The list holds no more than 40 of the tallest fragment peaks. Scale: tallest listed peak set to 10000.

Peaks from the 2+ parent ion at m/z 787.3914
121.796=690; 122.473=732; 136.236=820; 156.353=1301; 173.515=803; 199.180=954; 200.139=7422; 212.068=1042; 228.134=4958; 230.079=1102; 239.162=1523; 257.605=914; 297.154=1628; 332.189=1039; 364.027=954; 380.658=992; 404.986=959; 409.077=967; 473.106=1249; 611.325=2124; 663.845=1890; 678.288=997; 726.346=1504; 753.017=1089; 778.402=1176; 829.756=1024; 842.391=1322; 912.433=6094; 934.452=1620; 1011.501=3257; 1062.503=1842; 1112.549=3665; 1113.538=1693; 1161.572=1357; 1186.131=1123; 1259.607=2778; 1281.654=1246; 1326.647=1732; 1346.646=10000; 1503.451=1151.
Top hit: NISFTVWDVGGQDK(+8)
Estimated probability: 0.99
Modifications: a heavy SILAC label on K14 | Precursor mass error: +1.2 ppm | Cleavages seen: 7 of 13 | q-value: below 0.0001 | Observed mass: 1572.768 Da
Annotated peaks: a(2) (200.139), b(2) (228.134), b(3)-H2O (297.154), y(6) (611.325), y(7) (726.346), y(8) (912.433), y(9) (1011.501), y(10) (1112.549), y(11) (1259.607), y(12) (1346.646)

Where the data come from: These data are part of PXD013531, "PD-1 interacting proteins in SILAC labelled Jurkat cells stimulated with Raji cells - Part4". Material from Homo sapiens was analysed. The sample: strain: Jurkat T cells with heavy-labelled Raji B cells; material: PD-1-OST affinity-purified complexes from cell lysate; extract: Strep-Tactin affinity purification. Digestion enzyme: trypsin. Instrument | Orbitrap Fusion Lumos. These are deconvoluted peaks, so an ion of higher charge, the precursor included, can appear at its 1+ m/z.